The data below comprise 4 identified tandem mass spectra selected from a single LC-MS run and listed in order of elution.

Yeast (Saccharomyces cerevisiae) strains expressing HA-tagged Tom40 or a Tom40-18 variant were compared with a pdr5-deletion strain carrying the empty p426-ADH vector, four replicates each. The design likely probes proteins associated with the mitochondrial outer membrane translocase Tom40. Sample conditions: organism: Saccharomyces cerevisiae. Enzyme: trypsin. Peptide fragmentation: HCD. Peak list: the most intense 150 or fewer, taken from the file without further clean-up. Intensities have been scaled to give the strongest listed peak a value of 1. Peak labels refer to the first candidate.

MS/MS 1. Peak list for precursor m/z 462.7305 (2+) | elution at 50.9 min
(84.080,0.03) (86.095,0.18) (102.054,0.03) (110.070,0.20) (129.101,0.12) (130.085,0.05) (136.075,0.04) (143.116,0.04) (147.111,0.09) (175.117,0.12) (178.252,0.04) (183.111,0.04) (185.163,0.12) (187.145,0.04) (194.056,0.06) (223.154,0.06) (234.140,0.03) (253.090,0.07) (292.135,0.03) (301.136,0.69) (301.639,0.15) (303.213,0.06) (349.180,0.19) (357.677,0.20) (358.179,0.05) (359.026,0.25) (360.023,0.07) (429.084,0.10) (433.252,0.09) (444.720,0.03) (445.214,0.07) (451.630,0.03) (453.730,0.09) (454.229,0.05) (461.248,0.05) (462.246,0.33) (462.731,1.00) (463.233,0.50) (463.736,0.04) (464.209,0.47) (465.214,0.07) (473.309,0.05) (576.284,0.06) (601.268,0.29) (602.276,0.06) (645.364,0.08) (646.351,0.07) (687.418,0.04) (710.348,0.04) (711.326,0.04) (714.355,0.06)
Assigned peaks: 175.117 y1, 349.180 y3, 601.268 y5, 301.136 y5 2+, 714.355 y6, 357.677 y6 2+, 576.284 b5, 292.135 y5-H2O 2+, 183.111 a2, 453.730 p-H2O 2+, 462.731 p 2+, 253.090 internal HD, 86.095 imm. L/I, 110.070 imm. H, 301.639 y5 2+ isotope, 358.179 y6 2+ isotope, 454.229 p-H2O 2+ isotope, 463.233 p 2+ isotope, 463.736 p 2+ 2nd isotope, 602.276 y5 isotope
Proposed peptides:
  (pyro)-QVLHDSSR: very likely
Modified residues: cyclisation to pyroglutamate on the N-terminus
Molecular formula: C38H61N13O14
Theoretical neutral mass: 923.4461 Da
Precursor mass error: +0.4 ppm
Bonds covered: 4 of 7

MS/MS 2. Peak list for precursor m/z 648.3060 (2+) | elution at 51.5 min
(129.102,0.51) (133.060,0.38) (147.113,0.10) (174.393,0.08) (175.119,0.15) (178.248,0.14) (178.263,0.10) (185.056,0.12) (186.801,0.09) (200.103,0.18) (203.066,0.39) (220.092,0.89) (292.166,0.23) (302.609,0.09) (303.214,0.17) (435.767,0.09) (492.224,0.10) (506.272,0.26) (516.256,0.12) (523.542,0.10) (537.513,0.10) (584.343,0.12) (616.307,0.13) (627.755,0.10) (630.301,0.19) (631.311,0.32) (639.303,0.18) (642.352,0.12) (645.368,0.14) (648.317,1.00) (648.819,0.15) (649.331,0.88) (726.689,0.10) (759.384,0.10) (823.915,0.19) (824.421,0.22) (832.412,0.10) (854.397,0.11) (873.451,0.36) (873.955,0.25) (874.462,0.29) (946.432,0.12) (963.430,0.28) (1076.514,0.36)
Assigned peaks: 133.060 y1, 220.092 y2, 292.166 b2, 631.311 b5, 963.430 b8, 1076.514 b9, 203.066 y2-NH3, 639.303 p-H2O 2+
Proposed peptides:
  KYPNQC[+71.0371]GTISN: very likely

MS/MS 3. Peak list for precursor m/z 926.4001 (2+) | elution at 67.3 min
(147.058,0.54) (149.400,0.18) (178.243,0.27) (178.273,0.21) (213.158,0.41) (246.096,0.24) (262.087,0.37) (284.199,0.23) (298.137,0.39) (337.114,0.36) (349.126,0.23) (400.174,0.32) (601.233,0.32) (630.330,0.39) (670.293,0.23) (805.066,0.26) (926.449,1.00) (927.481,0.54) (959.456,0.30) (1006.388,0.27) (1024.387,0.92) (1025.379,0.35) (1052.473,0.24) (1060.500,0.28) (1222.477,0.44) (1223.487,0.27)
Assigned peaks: 337.114 y3, 1024.387 y9, 1222.477 y11, 213.158 b2, 284.199 b3, 630.330 b6, 601.233 internal PEAC[+71.0371]E, 670.293 internal PTPEAC[+71.0371], 1223.487 y11 isotope
Proposed peptides:
  VIAC[+71.0371]TAPTPEAC[+71.0371]ESC[+71.0371]SG: very likely

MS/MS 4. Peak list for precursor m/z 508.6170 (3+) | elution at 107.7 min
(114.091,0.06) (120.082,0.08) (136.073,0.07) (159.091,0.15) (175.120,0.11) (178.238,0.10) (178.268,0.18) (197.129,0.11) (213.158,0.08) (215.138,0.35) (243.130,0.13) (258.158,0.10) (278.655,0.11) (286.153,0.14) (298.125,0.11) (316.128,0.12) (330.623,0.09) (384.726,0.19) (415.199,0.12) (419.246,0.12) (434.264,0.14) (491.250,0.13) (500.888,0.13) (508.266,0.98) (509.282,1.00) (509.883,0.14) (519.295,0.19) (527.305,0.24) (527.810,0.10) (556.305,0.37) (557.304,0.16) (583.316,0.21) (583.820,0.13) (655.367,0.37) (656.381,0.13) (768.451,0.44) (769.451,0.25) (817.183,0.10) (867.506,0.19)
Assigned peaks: 175.120 y1, 419.246 y3, 556.305 y4, 278.655 y4 2+, 655.367 y5, 768.451 y6, 384.726 y6 2+, 867.506 y7, 434.264 y7 2+, 527.305 y8 2+, 243.130 b2, 583.316 y9-NH3 2+, 215.138 a2, 213.158 internal LV, 258.158 internal WV-CO, 286.153 internal WV, 316.128 internal EW, 415.199 internal VEW, 120.082 imm. F, 159.091 imm. W, 527.810 y8 2+ isotope, 557.304 y4 isotope, 583.820 y9-NH3 2+ isotope, 769.451 y6 isotope
Proposed peptides:
  ELVEWVLVHFPR: near certain
Modified residues: none
Molecular formula: C74H110N18O17
Theoretical neutral mass: 1522.8296 Da
Precursor mass error: -0.3 ppm
Bonds covered: 8 of 11